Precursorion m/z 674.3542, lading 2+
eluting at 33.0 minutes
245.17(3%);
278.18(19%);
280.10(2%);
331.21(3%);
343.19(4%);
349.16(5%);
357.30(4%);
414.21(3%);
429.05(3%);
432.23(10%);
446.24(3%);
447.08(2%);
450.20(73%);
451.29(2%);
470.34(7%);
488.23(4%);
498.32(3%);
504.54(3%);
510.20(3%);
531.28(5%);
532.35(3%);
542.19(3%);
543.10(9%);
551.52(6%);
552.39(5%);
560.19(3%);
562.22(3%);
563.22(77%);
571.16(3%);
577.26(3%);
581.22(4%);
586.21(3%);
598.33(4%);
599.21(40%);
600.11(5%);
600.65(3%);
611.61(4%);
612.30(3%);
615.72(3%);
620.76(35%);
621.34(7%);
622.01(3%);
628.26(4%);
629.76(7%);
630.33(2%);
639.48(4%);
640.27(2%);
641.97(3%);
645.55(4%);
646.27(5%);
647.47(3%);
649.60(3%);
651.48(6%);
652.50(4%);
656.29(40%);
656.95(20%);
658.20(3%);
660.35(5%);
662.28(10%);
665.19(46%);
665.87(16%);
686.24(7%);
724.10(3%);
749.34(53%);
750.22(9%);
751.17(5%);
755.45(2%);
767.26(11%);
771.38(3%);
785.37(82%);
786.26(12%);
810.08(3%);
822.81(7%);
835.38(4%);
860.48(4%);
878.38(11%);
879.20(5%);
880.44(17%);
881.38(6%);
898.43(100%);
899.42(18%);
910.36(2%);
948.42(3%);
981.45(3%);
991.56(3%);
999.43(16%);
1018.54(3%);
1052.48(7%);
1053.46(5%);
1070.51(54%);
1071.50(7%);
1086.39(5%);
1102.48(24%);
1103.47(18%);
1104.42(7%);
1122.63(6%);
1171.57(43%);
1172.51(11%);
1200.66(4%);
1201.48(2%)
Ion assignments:
278.18 y3
349.16 y4
432.23 y5-H2O
450.20 y5
451.29 y5 M+1
470.34 b4
563.22 y6
571.16 a5
581.22 b5-H2O
599.21 b5
600.11 b5 M+1
662.28 y7
665.19 precursor-H2O²⁺
686.24 b6
749.34 y8
750.22 y8 M+1
767.26 b7-H2O
785.37 b7
786.26 b7 M+1
860.48 y9-H2O
878.38 y9
879.20 y9 M+1
880.44 b8-H2O
898.43 b8
899.42 b8 M+1
981.45 b9-H2O
991.56 y10
999.43 b9
1052.48 b10-H2O
1070.51 b10
1071.50 b10 M+1
1102.48 y11-NH3
1103.47 y11-NH3 M+1
1171.57 b11
1172.51 b11 M+1
Top candidate: LDQIESVITATSA, probability 0.99
Mods: none; Molecular formula: C57H98N14O23; Mass error: +0.7 ppm; Residues whose order the peaks leave open: L1-Q3, S12-A13

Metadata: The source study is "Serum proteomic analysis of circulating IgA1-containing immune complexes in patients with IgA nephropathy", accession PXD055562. Sample source (organism): Homo sapiens. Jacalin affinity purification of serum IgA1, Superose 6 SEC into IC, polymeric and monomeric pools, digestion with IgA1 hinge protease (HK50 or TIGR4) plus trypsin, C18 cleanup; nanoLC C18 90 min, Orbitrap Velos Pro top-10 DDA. Conditions of this sample: material: blood serum; extract: monomeric IgA1 fraction. Digest: trypsin. The instrument used was LTQ Orbitrap Velos. Fragment m/z values are accurate only to about 0.5.